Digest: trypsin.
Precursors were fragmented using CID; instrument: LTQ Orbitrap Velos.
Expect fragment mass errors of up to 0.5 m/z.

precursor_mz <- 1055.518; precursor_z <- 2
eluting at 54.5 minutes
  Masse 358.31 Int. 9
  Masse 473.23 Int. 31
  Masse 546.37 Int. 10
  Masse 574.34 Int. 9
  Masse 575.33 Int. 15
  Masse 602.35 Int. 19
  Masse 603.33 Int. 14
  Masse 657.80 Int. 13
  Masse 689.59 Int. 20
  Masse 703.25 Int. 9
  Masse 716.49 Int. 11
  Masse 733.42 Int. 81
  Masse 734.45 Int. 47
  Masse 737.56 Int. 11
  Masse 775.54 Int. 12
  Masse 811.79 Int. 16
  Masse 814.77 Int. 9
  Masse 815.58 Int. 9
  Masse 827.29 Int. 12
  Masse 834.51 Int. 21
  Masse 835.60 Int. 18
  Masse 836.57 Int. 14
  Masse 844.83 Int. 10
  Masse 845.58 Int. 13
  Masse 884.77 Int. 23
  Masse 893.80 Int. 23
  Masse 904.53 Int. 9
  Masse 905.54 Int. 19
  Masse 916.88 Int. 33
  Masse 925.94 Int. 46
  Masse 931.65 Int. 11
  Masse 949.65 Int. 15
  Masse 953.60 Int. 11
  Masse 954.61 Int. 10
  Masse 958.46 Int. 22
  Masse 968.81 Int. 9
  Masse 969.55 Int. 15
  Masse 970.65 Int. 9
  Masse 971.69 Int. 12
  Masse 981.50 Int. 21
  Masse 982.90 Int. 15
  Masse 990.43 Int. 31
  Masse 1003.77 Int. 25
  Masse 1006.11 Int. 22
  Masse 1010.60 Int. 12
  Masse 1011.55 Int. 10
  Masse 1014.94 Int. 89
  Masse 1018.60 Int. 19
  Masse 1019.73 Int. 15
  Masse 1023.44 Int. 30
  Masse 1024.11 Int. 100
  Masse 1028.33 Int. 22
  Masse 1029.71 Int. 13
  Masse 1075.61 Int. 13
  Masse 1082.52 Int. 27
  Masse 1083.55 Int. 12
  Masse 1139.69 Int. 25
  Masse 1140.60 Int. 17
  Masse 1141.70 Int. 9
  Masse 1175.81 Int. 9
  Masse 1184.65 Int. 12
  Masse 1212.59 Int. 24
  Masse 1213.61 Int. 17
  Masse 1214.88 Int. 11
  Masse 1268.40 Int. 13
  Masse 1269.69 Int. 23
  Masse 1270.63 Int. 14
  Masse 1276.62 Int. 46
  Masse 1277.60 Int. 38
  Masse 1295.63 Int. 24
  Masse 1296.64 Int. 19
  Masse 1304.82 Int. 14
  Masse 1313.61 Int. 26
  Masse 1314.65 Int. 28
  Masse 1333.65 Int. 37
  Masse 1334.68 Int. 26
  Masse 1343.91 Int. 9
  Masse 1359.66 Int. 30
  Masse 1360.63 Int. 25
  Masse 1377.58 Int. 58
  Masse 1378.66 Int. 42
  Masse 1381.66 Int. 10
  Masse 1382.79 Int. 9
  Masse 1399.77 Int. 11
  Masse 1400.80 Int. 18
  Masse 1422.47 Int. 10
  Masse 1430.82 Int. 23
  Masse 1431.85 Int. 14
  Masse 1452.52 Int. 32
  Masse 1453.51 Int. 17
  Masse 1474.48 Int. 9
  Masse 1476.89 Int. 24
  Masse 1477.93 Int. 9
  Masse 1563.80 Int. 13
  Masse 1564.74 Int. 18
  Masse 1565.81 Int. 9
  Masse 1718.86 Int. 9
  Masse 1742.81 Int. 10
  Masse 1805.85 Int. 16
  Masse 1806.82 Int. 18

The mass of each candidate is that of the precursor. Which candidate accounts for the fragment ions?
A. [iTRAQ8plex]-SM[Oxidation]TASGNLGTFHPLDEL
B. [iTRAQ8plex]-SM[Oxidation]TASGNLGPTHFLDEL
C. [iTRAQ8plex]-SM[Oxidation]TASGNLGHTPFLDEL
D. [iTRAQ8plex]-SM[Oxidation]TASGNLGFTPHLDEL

C. Matched b and y ions stand at 11 for A, 13 for B, 18 for C and 11 for D.

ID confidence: 0.99
Peak annotations: 733.42 [y6] | 834.51 [y7 +T] | 1399.77 [y13] | 1718.86 [y16 +M[Oxidation]TA] | 969.55 [b7] | 1082.52 [b8 +L] | 1139.69 [b9 +G] | 1276.62 [b10 +H] | 1377.58 [b11 +T] | 925.94 [b15++] | 990.43 [b16++ +E] | 1295.63 [y12-NH3] | 1381.66 [y13-H2O] | 1359.66 [b11-H2O] | 734.45 [y6 iso1] | 970.65 [b7 iso1] | 1083.55 [b8 iso1] | 1140.60 [b9 iso1] | 1277.60 [b10 iso1] | 1296.64 [y12-NH3 iso1] | 1378.66 [b11 iso1] | 1382.79 [y13-H2O iso1]